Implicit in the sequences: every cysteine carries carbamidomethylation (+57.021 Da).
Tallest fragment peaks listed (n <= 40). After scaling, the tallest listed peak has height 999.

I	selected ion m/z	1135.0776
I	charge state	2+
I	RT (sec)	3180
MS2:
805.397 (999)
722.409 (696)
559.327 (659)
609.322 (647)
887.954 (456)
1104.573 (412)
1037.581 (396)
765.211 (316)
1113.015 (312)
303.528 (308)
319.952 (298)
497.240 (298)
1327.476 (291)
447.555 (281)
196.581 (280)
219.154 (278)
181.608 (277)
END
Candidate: [Gln->pyro-Glu]-QALAEIISQVEALDMDEVRR
Match probability: 0.60
Next best: another sequence or form, probability 0.40
Precursor neutral mass: 2268.141 Da
Fragment matches:
559.33 → y4
805.40 → y6
609.32 → b6
722.41 → b7

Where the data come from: Species: Ferrimicrobium acidiphilum DSM 19497. Sample conditions: strain: DSM 19497; material: cells. The sample was digested using trypsin. MS instrument: Orbitrap Fusion | fragmentation: HCD.